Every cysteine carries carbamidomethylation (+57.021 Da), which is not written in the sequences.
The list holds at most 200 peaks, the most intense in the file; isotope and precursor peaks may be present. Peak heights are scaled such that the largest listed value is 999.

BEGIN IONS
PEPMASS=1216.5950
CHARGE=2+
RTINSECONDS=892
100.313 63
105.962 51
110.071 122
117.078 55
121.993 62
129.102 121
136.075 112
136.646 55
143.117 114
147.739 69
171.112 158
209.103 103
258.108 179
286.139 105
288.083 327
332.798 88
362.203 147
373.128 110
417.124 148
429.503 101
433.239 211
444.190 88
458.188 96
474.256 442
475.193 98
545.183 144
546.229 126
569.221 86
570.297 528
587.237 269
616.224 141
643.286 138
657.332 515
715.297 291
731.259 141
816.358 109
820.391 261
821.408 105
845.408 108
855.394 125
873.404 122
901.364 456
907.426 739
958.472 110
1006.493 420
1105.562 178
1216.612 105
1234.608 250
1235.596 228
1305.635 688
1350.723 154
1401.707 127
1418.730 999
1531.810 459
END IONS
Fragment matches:
- 362.203: y3 +TNK
- 433.239: y4 +A
- 570.297: y5 +H
- 657.332: y6 +S
- 820.391: y7 +Y
- 907.426: y8 +S
- 1006.493: y9 +V
- 1105.562: y10 +V
- 1234.608: y11 +E
- 1305.635: y12 +A
- 1418.730: y13 +L
- 1531.810: y14 +I
- 171.112: b2 +AV
- 286.139: b3 +D
- 458.188: b5 +GD
- 587.237: b6 +E
- 715.297: b7 +Q
- 901.364: b8 +W
- 129.102: y1-18
- 1401.707: y13-17
- 569.221: b6-18
- 143.117: a2
- 209.103: int(HA)
- 258.108: int(EQ)
- 288.083: int(DGD)
- 417.124: int(DGDE)
- 444.190: int(EQW)
- 475.193: int(SYSH)
- 110.071: immonium H
- 136.075: immonium Y
Peptide matches:
* AVDGDEQWILAEVVSYSHATNK (very strong)
Formula: C107H162N28O37 | Monoisotopic mass: 2431.1656 Da | Precursor mass error: +4.1 ppm | Share of listed intensity explained: 74% | Cleavages seen: 17 of 21 | Order not fixed by the main ion series: A1-V2, G4-D5, T20-K22

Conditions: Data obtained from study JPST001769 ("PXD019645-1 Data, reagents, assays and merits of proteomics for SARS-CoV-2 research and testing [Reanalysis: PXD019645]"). Proteins were cut into peptides with trypsin. The instrument was Orbitrap Fusion Lumos.